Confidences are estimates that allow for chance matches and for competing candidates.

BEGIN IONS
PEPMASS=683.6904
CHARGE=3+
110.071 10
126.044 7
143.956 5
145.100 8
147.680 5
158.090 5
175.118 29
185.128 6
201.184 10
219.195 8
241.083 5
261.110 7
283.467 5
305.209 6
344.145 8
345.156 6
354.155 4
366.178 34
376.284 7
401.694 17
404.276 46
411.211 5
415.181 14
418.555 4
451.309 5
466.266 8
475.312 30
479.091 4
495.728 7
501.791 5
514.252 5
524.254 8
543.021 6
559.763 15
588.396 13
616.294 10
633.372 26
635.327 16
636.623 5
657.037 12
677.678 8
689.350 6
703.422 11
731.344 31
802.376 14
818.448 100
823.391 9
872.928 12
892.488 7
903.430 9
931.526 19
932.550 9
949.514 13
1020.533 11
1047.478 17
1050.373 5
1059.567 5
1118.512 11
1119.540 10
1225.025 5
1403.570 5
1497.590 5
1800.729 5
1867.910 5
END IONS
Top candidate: [+304.2054]-GILDDIRSQNDQNTR
Conf.: moderate, 75%
Measured neutral mass: 2048.049 Da
Annotated peaks:
158.09: y1-NH3
175.12: y1
305.21: whole tag
475.31: b2
559.76: y9 2+
588.40: b3
616.29: y10 2+
677.68: p-H2O 3+
703.42: b4
818.45: b5
931.53: b6
1118.51: y9

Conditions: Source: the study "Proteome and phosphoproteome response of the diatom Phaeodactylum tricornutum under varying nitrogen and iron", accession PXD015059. The origin of the sample is Phaeodactylum tricornutum. Sample details: material: cells. Protein cleavage by trypsin. What were the spectra measured on? LTQ Orbitrap Velos.